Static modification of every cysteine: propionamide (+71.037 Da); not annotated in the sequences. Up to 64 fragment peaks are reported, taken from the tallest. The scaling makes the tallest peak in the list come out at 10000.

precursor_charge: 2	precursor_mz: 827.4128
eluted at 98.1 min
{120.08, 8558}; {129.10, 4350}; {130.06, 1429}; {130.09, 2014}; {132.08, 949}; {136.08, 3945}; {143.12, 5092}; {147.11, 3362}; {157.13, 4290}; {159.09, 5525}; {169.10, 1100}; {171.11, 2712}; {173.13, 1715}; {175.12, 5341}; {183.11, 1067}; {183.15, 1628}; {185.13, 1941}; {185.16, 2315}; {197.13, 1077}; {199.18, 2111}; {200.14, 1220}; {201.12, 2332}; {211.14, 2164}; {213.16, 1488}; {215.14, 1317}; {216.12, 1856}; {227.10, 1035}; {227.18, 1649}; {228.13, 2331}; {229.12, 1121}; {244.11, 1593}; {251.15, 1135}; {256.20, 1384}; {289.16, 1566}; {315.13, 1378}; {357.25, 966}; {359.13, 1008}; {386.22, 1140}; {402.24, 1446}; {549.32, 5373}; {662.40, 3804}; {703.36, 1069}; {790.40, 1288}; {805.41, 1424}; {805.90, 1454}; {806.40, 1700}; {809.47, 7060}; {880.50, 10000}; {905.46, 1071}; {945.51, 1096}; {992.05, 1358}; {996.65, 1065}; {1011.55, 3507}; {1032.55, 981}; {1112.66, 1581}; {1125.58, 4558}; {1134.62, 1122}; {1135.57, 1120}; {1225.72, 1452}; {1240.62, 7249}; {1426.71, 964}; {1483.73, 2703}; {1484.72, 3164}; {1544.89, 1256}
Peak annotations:
  175.12 y1
  289.16 y2
  402.24 y3
  549.32 y4
  662.40 y5
  809.47 y6
  880.50 y7
  1011.55 y8
  1240.62 y10
  1426.71 y11
  1483.73 y12
  171.11 b2
  228.13 b3
  143.12 a2
  200.14 a3
  216.12 internal-GW-CO
  244.11 internal-GW
  359.13 internal-GWD
  120.08 immonium F
  159.09 immonium W
  1484.72 y12 isotope
Candidate: AVGWDNMAFIFLNR
P(correct): 99%
Modifications: none
Molecular formula: C77H112N20O19S
Calculated monoisotopic mass: 1652.8133 Da
Mass error: -1.4 ppm
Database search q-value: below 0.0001
From protein: Intraflagellar transport protein 172 homolog (IFT172, Q9UG01)
Position in protein: 1586-1599
Protein's organism: Homo sapiens
Measured neutral mass: 1652.811 Da
Stretches of unproven order: A1-V2, D5-N6

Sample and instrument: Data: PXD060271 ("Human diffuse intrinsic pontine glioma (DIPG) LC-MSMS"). Species of origin: Homo sapiens. Protease used: trypsin. How were the spectra acquired? On Q Exactive HF, using HCD.